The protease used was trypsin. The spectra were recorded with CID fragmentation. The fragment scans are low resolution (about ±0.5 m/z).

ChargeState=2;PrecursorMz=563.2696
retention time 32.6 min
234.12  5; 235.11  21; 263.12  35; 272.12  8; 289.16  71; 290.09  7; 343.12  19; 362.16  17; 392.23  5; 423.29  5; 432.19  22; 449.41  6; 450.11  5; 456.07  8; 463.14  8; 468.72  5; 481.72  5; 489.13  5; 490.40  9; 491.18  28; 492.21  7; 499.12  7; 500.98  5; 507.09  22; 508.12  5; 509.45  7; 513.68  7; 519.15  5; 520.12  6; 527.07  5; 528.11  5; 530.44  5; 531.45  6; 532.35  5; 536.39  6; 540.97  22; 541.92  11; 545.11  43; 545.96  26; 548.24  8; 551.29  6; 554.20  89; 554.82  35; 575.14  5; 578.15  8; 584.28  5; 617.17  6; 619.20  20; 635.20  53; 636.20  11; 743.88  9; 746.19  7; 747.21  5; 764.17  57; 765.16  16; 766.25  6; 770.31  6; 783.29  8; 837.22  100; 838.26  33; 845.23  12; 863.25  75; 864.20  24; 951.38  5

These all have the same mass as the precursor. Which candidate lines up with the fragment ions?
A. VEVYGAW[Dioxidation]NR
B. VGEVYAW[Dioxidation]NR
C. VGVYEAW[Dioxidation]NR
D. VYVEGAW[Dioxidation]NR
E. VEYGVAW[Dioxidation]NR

Option D. Matched b and y ions by option: 12 for A, 9 for B, 9 for C, 15 for D and 11 for E.

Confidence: highly likely, 90%
Labelled peaks:
a2: 235.11
b2: 263.12
y2-NH3: 272.12
y2: 289.16
b3: 362.16
y7++: 432.19
a4: 463.14
y3-H2O: 489.13
b4: 491.18
b4 isotope: 492.21
y3: 507.09
y3 isotope: 508.12
y8++: 513.68
b5: 548.24
parent-H2O++: 554.20
y4: 578.15
b6: 619.20
y5: 635.20
y5 isotope: 636.20
y6-H2O: 746.19
y6: 764.17
y6 isotope: 765.16
b7: 837.22
b7 isotope: 838.26
y7-H2O: 845.23
y7: 863.25
y7 isotope: 864.20
b8: 951.38